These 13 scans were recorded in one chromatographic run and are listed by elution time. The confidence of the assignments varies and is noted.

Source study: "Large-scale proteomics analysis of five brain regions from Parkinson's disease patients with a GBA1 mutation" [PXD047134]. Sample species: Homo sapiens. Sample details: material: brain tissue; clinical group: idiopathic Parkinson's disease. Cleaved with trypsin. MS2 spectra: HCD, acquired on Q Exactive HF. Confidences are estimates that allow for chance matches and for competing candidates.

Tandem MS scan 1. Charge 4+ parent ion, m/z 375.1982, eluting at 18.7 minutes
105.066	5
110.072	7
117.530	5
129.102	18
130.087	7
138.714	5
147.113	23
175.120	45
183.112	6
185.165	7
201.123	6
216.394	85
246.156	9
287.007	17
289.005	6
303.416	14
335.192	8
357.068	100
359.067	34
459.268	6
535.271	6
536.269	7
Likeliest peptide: not identified

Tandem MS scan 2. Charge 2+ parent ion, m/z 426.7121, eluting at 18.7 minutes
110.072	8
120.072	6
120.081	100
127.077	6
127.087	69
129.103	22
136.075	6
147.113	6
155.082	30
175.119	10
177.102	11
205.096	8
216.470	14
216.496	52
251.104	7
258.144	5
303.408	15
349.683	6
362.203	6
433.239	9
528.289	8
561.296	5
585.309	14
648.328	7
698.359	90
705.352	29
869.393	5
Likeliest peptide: FGSQASQK
How sure: 0.90
Molecular formula: C36H57N11O13
Calculated monoisotopic mass: 851.4137 Da
Precursor mass error: -4.8 ppm
Peaks accounted for: 120.081 (immonium F); 129.103 (y1-H2O); 147.113 (y1); 177.102 (a2); 205.096 (b2); 258.144 (y2-NH3); 362.203 (y3); 433.239 (y4); 561.296 (y5); 648.328 (y6); 705.352 (y7)

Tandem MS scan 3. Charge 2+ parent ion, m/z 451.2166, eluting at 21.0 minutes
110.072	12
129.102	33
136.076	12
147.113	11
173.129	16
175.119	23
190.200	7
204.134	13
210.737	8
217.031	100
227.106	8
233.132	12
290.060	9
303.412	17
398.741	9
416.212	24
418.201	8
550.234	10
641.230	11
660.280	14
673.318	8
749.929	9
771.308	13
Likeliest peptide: no peptide assigned

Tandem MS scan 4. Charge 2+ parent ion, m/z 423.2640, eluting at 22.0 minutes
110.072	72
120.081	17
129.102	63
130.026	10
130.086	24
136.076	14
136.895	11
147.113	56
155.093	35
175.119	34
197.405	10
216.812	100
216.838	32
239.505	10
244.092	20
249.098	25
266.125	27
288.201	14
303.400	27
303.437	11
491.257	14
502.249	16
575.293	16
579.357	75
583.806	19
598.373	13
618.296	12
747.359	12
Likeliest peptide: unknown

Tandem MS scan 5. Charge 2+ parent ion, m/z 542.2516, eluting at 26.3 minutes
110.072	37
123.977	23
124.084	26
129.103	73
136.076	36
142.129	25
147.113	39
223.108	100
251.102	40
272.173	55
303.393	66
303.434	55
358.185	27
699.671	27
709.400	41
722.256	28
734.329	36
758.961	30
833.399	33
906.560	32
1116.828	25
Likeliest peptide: KNDEASYEK
How sure: 0.55
Peaks accounted for: 129.103 (y1-H2O); 136.076 (immonium Y); 147.113 (y1)

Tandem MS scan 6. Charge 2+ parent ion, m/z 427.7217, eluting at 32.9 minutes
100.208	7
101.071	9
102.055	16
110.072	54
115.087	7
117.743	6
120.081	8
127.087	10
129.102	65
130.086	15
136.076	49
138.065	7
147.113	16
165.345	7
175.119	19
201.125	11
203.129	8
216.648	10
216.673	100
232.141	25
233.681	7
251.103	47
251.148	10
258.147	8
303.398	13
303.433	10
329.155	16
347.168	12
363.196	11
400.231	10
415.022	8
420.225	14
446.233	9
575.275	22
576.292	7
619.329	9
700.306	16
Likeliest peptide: unknown

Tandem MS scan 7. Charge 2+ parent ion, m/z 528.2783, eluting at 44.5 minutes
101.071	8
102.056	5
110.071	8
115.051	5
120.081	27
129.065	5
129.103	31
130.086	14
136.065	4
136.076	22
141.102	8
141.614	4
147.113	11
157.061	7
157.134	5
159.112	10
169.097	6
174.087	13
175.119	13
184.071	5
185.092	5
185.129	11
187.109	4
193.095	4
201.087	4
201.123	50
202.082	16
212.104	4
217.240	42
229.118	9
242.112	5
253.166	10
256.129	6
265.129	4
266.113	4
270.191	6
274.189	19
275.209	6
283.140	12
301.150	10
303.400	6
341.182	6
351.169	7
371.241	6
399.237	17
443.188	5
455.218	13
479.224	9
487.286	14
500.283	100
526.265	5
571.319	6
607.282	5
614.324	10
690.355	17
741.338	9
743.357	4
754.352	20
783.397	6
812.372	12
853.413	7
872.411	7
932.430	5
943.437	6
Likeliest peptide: unknown

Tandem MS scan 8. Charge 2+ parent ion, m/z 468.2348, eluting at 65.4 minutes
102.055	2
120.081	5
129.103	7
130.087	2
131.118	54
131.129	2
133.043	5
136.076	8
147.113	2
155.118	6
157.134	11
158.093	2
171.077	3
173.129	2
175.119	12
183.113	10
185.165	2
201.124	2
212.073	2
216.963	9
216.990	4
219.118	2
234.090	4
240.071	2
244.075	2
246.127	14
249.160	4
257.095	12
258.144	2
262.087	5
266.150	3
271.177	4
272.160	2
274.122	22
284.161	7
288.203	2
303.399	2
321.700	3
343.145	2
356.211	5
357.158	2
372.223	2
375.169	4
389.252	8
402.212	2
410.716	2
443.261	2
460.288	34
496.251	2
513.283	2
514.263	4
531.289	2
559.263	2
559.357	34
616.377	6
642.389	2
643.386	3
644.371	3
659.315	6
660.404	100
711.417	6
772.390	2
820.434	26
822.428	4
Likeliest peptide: YLYYTGR
How sure: 0.35
Next best: KEC(cam)ETLR (0.05)
Peaks accounted for (top candidate): 136.076 (immonium Y); 158.093 (y1-NH3); 175.119 (y1); 249.160 (a2); 496.251 (y4); 659.315 (y5); 772.390 (y6)
Probably co-isolated: LC(cam)TVATLR [z=2] - 274.122 (b2); 288.203 (y2); 375.169 (b3); 389.252 (y3); 460.288 (y4); 559.357 (y5); 660.404 (y6); 820.434 (y7)

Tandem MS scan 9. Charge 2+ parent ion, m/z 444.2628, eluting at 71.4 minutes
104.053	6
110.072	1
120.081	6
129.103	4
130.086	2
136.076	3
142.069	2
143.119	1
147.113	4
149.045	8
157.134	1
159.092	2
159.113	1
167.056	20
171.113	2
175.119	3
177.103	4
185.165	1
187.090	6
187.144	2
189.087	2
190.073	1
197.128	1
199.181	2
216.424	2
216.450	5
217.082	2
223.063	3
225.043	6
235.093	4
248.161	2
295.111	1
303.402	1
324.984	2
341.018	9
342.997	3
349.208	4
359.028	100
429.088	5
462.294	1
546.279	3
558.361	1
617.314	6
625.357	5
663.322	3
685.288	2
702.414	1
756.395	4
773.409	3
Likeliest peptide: SEIIALNK
How sure: 0.40
Peaks accounted for: 129.103 (y1-H2O); 130.086 (y1-NH3); 147.113 (y1); 189.087 (a2); 217.082 (b2); 558.361 (y5)
Probably co-isolated: MMYLTTK [z=2] - 248.161 (y2); 349.208 (y3); 462.294 (y4); 625.357 (y5); 756.395 (y6)

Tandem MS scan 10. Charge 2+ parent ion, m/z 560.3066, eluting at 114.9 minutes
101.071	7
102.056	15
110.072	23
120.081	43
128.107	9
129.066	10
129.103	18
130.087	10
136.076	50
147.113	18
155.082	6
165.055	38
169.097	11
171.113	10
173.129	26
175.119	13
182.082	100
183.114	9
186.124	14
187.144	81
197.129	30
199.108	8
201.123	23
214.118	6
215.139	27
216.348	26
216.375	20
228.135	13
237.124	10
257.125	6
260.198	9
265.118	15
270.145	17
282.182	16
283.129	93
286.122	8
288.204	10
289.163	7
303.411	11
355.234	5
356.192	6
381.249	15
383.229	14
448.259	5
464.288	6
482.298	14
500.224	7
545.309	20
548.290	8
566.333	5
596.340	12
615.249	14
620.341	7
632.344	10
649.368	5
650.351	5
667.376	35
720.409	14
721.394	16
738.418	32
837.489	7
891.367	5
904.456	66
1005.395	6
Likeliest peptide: unassigned

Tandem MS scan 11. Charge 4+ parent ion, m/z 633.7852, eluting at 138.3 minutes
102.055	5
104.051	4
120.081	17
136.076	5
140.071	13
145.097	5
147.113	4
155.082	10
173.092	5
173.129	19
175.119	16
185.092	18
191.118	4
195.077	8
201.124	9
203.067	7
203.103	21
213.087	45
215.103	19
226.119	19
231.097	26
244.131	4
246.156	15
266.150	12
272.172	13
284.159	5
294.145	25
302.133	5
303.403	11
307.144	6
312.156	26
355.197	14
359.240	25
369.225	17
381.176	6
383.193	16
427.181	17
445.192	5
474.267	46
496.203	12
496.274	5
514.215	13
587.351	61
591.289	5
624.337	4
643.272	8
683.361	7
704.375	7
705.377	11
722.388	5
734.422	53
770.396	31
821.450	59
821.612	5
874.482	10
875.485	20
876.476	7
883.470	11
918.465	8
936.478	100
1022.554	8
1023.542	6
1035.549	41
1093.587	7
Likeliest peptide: TTM(ox)THC(cam)SRTTGC(cam)STASGRTWTR
How sure: 0.55
Peaks accounted for: 104.051 (immonium M); 175.119 (y1); 185.092 (b2-H2O); 203.103 (b2); 496.203 (b8²⁺); 1035.549 (y9)
Probably co-isolated: ETVDSFLDLAR [z=2] - 231.097 (b2); 246.156 (y2); 359.240 (y3); 445.192 (b4); 474.267 (y4); 587.351 (y5); 734.422 (y6); 821.450 (y7); 936.478 (y8)

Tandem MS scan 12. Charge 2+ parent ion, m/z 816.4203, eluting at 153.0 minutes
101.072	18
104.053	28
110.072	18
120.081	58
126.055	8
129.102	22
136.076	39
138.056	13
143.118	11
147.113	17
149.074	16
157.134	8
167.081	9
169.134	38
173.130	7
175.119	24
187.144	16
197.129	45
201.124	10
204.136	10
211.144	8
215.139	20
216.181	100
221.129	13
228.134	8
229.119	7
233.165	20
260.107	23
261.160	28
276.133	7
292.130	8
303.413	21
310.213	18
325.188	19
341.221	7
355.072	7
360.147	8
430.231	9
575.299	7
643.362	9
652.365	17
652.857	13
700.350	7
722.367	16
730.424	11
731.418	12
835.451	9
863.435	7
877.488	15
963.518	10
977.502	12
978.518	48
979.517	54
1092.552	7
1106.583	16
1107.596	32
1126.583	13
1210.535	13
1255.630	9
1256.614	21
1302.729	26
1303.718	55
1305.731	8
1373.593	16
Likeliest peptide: no peptide assigned

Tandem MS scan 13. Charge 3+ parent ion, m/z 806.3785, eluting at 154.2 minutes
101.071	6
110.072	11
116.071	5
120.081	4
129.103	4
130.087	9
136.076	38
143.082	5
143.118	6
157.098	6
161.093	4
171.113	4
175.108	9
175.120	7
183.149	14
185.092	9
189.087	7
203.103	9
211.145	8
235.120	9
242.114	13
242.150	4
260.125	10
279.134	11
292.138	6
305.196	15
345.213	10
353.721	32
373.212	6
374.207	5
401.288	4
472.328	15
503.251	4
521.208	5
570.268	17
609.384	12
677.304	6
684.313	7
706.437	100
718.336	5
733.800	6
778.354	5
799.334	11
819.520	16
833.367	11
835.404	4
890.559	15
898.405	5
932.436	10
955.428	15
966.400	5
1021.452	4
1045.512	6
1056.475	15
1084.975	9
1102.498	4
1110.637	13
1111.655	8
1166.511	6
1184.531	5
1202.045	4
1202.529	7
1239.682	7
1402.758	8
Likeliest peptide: no peptide assigned